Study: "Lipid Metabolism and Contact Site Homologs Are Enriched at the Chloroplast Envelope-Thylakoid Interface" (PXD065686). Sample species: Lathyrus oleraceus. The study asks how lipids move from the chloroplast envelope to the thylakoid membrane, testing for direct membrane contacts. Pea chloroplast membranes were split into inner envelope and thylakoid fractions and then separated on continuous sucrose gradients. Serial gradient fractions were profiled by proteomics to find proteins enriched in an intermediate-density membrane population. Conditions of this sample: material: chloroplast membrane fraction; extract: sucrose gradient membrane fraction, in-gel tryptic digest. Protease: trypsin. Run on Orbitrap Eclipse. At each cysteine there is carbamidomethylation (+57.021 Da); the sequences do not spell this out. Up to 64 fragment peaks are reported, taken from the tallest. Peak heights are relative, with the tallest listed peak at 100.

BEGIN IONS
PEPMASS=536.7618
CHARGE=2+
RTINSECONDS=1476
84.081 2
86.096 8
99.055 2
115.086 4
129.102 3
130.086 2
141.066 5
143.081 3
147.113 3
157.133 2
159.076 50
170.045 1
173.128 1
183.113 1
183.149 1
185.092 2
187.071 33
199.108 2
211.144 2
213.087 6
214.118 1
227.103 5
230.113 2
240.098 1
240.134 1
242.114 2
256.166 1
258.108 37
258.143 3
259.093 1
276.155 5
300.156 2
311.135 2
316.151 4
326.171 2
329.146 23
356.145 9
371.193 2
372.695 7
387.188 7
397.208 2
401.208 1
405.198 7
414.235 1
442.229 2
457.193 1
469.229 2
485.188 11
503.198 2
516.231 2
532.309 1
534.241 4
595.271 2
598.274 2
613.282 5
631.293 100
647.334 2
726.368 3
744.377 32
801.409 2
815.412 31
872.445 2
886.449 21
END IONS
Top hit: DAAALPEEEK
Estimated probability: 99%
Chemical formula: C45H73N11O19 | Monoisotopic mass: 1071.5084 Da | Precursor mass error: +0.6 ppm | Share of listed intensity explained: 90% | Bonds covered: 8 of 9 | Source protein: K(+) efflux antiporter 2 (KIW84_045189, A0A9D4XHX9) | Residues: 349-358 | Protein's organism: Pisum sativum
Peak annotations:
mz,ion
631.29,y_5
159.08,a_2
258.11,b_3
187.07,b_2
744.38,y_6
815.41,y_7
329.15,b_4
886.45,y_8
485.19,int PEEE
356.15,int PEE
86.10,L/I immonium
405.20,y_3
372.70,y_6^2
387.19,y_3-18
613.28,y_5-18
227.10,int PE
276.16,y_2
534.24,y_4
316.15,y_5^2
115.09,int AA-28
129.10,y_1-18
143.08,int AA
147.11,y_1
258.14,y_2-18
726.37,y_6-18
442.23,b_5
84.08,K-17 immonium
211.14,int LP
230.11,a_3
469.23,int LPEE
199.11,int PE-28
311.14,b_4-18
130.09,y_1-17
516.23,y_4-18
240.10,b_3-18
414.24,a_5
214.12,int AAA
256.17,int AAL
259.09,int EE
183.15,int LP-28